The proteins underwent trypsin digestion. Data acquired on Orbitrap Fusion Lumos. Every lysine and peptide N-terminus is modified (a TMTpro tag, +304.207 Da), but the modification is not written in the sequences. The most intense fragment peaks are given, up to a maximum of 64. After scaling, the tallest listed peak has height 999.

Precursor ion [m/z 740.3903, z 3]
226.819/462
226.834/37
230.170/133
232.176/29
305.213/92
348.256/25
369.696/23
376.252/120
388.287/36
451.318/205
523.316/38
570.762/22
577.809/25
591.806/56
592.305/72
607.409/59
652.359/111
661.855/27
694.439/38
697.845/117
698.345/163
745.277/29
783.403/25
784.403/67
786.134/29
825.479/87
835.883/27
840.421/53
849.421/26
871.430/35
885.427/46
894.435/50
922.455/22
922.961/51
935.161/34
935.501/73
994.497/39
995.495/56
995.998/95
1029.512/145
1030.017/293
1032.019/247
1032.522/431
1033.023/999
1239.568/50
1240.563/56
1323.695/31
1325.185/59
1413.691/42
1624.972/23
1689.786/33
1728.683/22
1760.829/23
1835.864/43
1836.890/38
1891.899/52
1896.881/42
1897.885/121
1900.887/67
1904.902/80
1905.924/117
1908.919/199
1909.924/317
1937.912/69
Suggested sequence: AFEMGWRPDMSGVK (high, 99%)
Molecular formula: C87[13C]14H157N21[15N]4O26S2
Bond coverage: 10 of 13
Marked peaks: {"y1+ +K": 451.318, "y3+ +GV": 607.409, "y4+ +S": 694.439, "y5+ +M": 825.479, "y11++": 784.403, "y13++ +FE": 922.455, "b1+ +A": 376.252, "b2+ +F": 523.316, "b3+ +E": 652.359, "b4+ +M": 783.403, "b5+ +G": 840.421, "b7++ +WR": 591.806, "b9++ +PD": 697.845, "a1+": 348.256, "tag ion": 305.213, "b7++ 13C": 592.305, "b9++ 13C": 698.345}